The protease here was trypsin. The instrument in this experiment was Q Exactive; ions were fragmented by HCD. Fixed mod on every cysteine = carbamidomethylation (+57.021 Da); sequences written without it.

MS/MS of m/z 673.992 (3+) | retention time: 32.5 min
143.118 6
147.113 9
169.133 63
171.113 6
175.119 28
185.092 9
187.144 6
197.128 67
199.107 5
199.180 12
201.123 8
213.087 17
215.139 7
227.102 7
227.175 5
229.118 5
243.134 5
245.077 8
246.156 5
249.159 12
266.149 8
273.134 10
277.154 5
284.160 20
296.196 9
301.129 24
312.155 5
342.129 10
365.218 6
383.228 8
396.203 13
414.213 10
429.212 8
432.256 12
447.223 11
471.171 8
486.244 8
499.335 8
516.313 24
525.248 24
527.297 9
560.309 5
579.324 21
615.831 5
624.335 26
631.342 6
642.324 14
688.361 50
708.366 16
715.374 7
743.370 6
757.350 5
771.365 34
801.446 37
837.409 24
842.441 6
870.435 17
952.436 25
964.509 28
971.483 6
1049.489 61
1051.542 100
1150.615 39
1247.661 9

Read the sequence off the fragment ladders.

A neutral mass of 2018.954 Da follows from the precursor at m/z 673.992 with charge 3+.

Series: y; read from: C-terminus; start: water plus a proton (19.018):
y1 175.119: +156.101 = R
y2 246.156: +71.037 = A
y4 432.256: +186.100 = a gap consistent with S + V
y5 579.324: +147.068 = F
y6 708.366: +129.042 = E
y7 837.409: +129.043 = E
y8 952.436: +115.027 = D
y9 1049.489: +97.053 = P
How far from the last y ion to MH+? 970.47 = a stretch of undetermined residues

From a start of one proton (1.007), the b ions read from the N-terminal end:
b2 301.129: +300.122 = a gap consistent with H + Y, or N + W
b3 414.213: +113.084 = L/I
b4 527.297: +113.084 = L/I
b5 642.324: +115.027 = D
b6 771.365: +129.041 = E
b7 870.435: +99.070 = V
b8 971.483: +101.048 = T

What the steps support is <300.122>LLDEVTPDEEF<186.100>AR; they leave the rest open. Read L as L or I.

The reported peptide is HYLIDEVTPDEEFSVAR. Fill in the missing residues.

The gap of 300.122 is HY, calculated 300.122.
The gap of 186.100 is SV, calculated 186.100.
Calculated mass 2018.959 Da; observed 2018.954 Da.

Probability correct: 0.99
Assigned peaks: y(1)+ at 175.119 | y(2)+ at 246.156 | a(2)+ at 273.134 | b(2)+ at 301.129 | internal PDE at 342.129 | b(3)-H2O+ at 396.203 | b(3)+ at 414.213 | y(4)+ at 432.256 | internal PDEE at 471.171 | b(8)++ at 486.244 | y(9)++ at 525.248 | b(4)+ at 527.297 | y(5)+ at 579.324 | b(5)+ at 642.324 | y(6)+ at 708.366 | a(6)+ at 743.370 | b(6)+ at 771.365 | y(7)+ at 837.409 | a(7)+ at 842.441 | b(7)+ at 870.435 | y(8)+ at 952.436 | b(8)+ at 971.483 | y(9)+ at 1049.489
Further peaks fit a co-eluting peptide: VPVSYIGDLVER (2+, m/z 673.87): b(2)+ at 197.128 | b(3)+ at 296.196 | b(4)+ at 383.228 | y(4)+ at 516.313 | y(5)+ at 631.342 | y(6)+ at 688.361 | y(7)+ at 801.446 | y(8)+ at 964.509 | y(9)+ at 1051.542 | y(10)+ at 1150.615 | y(11)+ at 1247.661